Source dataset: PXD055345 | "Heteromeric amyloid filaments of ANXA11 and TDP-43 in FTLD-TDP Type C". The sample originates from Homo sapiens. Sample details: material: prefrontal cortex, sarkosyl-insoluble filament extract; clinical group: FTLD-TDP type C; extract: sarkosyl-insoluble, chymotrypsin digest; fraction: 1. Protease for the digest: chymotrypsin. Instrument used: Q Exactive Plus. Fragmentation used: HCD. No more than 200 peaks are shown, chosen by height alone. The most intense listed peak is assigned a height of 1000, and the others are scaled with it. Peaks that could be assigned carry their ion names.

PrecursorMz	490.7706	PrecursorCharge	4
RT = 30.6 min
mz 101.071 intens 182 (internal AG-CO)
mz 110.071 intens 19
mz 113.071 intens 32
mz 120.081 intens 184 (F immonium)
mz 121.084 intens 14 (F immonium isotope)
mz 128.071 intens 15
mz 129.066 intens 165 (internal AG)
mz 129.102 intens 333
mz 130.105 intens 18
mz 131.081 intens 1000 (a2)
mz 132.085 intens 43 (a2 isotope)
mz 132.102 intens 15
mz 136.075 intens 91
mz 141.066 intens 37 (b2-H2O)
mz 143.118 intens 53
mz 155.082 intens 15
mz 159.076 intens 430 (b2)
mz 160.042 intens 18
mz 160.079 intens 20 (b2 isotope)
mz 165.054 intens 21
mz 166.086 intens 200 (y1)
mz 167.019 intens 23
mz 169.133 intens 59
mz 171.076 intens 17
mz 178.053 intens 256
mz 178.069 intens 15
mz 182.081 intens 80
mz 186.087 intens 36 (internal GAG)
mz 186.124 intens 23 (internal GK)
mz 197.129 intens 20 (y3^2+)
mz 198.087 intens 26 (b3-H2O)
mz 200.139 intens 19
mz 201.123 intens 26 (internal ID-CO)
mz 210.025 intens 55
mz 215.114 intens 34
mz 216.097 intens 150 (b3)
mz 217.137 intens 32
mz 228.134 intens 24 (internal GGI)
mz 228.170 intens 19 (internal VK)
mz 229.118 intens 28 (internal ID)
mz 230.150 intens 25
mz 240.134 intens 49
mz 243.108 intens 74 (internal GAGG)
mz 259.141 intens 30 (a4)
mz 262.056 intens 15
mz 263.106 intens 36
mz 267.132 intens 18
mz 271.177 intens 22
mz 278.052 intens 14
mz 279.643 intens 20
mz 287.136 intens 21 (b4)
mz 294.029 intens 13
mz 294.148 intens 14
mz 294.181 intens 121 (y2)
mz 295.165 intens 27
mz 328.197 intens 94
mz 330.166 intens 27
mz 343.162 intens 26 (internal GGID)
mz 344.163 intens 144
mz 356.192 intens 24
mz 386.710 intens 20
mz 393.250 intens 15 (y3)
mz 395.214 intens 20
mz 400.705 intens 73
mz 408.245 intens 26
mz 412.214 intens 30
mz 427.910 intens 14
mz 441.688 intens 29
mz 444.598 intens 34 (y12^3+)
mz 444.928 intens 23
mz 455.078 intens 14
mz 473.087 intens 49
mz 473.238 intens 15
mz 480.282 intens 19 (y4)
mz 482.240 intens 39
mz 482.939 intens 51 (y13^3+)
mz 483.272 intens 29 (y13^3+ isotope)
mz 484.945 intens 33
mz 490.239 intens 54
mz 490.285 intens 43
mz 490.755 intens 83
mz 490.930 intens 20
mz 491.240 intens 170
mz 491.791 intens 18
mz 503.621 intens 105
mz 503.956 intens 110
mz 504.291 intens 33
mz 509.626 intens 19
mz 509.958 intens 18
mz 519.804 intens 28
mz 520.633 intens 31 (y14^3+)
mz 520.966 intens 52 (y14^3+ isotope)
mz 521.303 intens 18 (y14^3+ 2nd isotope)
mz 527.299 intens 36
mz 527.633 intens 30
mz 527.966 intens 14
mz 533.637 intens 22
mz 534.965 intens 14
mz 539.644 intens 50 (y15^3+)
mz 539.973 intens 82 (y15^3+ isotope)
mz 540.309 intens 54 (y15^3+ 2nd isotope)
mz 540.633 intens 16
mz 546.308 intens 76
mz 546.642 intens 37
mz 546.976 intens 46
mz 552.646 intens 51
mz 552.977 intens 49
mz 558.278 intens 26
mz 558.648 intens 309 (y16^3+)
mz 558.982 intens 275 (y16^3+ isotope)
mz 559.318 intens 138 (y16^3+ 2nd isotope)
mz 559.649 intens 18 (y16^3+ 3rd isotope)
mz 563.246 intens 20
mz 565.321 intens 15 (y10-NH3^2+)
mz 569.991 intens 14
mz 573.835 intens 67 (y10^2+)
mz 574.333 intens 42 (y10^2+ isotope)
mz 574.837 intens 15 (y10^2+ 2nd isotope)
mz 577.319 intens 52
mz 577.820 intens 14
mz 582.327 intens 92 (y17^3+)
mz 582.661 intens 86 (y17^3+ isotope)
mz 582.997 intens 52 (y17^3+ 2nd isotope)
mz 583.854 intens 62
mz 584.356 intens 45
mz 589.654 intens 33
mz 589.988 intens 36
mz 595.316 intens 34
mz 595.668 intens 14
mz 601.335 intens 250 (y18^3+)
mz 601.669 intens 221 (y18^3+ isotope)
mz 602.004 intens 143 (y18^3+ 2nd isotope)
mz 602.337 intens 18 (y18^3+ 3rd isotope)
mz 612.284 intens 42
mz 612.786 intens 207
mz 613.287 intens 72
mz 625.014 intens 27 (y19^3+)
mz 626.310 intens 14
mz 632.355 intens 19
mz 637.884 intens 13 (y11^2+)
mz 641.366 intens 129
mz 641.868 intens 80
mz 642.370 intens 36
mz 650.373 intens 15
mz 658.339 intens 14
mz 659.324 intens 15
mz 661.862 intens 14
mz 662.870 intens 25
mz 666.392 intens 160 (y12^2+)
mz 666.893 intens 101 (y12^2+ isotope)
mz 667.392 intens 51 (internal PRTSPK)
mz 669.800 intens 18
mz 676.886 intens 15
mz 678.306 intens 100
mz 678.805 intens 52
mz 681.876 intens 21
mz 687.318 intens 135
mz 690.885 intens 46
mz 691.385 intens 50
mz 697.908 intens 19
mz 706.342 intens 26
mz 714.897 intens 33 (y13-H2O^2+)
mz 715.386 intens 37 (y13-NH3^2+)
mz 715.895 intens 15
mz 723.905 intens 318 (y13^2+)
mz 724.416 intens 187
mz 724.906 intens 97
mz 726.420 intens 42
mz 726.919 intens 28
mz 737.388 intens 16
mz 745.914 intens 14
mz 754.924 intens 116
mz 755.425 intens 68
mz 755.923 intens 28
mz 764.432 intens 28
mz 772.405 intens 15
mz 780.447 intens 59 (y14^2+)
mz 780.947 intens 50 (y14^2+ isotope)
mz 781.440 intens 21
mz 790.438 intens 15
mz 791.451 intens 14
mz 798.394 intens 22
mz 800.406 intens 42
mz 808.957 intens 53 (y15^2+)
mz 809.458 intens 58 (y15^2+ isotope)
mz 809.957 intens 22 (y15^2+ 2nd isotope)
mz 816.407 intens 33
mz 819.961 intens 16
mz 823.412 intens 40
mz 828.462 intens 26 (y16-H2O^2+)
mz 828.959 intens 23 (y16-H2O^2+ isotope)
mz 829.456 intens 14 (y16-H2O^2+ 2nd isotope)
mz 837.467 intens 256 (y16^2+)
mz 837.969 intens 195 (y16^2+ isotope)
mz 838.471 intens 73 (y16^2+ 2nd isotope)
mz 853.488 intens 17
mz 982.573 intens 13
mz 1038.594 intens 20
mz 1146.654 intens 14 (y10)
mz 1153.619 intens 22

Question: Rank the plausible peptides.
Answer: SAGAGGIDGKPRTSPKSVKF (very high, 99%)